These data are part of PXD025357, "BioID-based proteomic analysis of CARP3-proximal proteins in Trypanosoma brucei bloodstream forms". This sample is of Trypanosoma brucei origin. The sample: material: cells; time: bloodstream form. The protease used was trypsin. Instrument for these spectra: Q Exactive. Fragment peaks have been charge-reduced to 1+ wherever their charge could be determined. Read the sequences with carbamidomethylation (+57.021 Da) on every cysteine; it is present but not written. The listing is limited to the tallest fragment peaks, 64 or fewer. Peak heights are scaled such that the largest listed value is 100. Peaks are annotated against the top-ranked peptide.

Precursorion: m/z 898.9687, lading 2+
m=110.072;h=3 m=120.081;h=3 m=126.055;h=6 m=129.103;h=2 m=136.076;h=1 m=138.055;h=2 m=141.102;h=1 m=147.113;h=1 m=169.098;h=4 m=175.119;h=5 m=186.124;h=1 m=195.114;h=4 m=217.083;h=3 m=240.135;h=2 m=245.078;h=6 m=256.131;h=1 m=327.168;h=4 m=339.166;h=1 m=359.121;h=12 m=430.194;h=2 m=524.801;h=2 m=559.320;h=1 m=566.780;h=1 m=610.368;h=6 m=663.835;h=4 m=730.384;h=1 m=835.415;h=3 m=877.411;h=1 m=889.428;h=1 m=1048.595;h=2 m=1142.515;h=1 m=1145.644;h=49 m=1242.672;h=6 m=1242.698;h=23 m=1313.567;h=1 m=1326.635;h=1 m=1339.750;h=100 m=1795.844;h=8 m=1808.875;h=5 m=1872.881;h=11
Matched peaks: 175.119 (y(1) +R), 610.368 (y(5)), 1048.595 (y(10)), 524.801 (y(10)(2+)), 1145.644 (y(11) +P), 1242.698 (y(12) +P), 1339.750 (y(13) +P), 245.078 (b(2) +DE), 359.121 (b(3) +N), 217.083 (a(2)), 141.102 (internal-PA-CO), 169.098 (internal-PA), 195.114 (internal-PP), 240.135 (internal-PAA)
Top hit: DENVPPPPAAAQPPQIR
Assignment confidence: almost certain, 99%
Not ruled out: none in contention
Modified residues: none
Molecular formula: C79H125N23O25
Calculated mass: 1795.9217 Da
Intensity explained: 74%
Backbone bonds with an ion: 8 of 16
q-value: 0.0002
Protein match: Retrotransposon hot spot (RHS) protein, putative (3B10.5, Q584N8)
Position in protein: 32-48
Order not fixed by the main ion series: D1-E2, P8-Q12, P13-I16